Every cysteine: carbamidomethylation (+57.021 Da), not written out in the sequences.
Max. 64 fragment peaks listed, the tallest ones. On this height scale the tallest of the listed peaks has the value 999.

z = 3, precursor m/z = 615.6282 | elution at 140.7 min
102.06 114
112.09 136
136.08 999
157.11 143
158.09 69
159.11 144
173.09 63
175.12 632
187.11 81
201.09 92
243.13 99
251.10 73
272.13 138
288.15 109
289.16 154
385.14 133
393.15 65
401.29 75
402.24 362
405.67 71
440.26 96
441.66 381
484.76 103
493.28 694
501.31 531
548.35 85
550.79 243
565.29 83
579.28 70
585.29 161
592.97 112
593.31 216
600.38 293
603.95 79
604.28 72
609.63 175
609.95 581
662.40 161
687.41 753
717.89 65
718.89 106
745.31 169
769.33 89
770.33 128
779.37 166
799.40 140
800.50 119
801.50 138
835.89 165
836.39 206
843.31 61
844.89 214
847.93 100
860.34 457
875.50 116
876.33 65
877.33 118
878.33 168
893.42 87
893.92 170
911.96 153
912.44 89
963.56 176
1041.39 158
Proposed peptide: RMPCAEDYLSVVLNR and a sodium ion in place of a proton (+21.982 Da), position not fixed by the fragments
Confidence in the match: fairly confident, 90%
Alternative assignments: n/a
Observed mass: 1843.863 Da
Interpreted peaks:
| m/z | ion |
|---|---|
| 175.12 | y1 |
| 289.16 | y2 |
| 402.24 | y3 |
| 501.31 | y4 |
| 600.38 | y5 |
| 687.41 | y6 |
| 800.50 | y7 |
| 963.56 | y8 |
| 550.79 | y9^2 |
| 779.37 | y13^2 |
| 844.89 | y14^2 |
| 288.15 | b2 |
| 745.31 | b6 |
| 441.66 | b7^2 |
| 835.89 | b14^2 |
| 157.11 | y1-H2O |
| 158.09 | y1-NH3 |
| 272.13 | y2-NH3 |
| 609.63 | prec-H2O^3 |
| 609.95 | prec-NH3^3 |
| 159.11 | int. SV-CO |
| 173.09 | int. AE-CO |
| 187.11 | int. SV |
| 201.09 | int. AE |
| 102.06 | imm E |
| 112.09 | imm R-NH3 |
| 136.08 | imm Y |
| 836.39 | b14^2 M+1 |

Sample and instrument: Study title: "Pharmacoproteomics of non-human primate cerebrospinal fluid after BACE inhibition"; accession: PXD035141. The biological source of the sample is Macaca mulatta. Digestion was done with trypsin. Spectra from Q Exactive, fragmentation method HCD.